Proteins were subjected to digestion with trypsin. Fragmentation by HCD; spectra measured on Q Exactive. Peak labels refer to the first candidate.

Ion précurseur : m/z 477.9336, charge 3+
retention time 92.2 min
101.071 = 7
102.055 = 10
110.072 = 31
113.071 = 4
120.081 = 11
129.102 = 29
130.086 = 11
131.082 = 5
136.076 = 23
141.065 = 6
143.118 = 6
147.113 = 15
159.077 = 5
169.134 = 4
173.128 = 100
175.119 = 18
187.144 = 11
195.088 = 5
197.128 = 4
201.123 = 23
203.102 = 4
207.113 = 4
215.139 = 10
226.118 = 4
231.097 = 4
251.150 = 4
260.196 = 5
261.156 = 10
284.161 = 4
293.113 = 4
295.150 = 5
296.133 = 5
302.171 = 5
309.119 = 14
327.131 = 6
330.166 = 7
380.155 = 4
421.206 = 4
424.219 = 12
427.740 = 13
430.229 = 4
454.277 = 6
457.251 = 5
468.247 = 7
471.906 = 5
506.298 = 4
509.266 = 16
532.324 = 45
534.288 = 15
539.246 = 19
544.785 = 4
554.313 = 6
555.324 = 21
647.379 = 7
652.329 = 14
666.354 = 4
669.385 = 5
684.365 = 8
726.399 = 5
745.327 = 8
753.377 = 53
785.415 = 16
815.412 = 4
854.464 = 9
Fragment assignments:
147.113,y1
260.196,y2
454.277,y4
555.324,y5
684.365,y6
785.415,y7
506.298,y9 2+
421.206,b3
534.288,b4
647.379,b5
129.102,y1-H2O
130.086,y1-NH3
666.354,y6-H2O
430.229,b7-H2O 2+
509.266,b9-H2O 2+
296.133,internal TGH
102.055,Imm-E
110.072,Imm-H
136.076,Imm-Y
Call: KYELITETGHLK, almost certain, 99%
PTMs: none
Calculated mass: 1430.7769 Da
Share of listed intensity explained: 31%
Cleavage: one end was not made by the enzyme